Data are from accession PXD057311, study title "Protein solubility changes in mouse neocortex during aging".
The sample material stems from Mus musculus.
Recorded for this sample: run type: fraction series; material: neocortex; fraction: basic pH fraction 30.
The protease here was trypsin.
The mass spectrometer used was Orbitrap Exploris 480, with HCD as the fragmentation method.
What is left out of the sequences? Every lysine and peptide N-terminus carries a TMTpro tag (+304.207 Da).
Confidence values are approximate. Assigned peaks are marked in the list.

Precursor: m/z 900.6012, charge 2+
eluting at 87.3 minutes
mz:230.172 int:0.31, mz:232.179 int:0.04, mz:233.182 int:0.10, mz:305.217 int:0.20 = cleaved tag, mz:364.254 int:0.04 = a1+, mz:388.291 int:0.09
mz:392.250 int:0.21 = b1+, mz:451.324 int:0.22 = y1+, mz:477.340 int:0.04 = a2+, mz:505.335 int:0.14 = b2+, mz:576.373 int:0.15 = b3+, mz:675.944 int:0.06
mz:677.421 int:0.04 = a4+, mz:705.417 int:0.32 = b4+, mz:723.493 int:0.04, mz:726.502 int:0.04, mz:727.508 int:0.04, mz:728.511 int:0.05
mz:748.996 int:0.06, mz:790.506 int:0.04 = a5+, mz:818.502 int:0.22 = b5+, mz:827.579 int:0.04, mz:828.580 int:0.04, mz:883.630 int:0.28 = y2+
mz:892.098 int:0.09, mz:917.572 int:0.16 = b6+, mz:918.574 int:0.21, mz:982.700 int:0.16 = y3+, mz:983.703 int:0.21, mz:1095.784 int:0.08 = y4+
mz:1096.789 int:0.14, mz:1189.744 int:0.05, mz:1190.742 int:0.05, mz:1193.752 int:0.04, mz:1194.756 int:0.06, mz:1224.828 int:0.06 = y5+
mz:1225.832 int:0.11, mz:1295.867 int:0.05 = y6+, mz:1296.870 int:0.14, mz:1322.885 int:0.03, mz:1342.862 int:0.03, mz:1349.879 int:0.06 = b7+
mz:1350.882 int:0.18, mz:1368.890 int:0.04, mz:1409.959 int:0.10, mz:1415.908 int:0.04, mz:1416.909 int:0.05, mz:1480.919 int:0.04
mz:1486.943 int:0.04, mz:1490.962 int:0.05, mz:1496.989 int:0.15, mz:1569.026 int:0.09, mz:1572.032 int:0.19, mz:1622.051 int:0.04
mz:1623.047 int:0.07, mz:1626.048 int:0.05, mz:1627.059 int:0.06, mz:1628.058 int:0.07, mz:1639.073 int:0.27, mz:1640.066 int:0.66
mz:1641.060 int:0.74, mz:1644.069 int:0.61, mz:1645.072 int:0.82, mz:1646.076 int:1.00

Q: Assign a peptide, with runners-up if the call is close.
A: SLAEIVKK
Estimated confidence: 0.99

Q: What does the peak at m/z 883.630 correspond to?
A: Assignment for m/z 883.630: y2+, i.e. the last 2 residues (KK), charge 1+.

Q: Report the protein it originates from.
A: V-type proton ATPase subunit C 1 (Atp6v1c1, Q9Z1G3), residues 165 to 172.

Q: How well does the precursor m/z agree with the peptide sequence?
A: Taking 900.5924 as the calculated m/z, the error equals +9.8 ppm.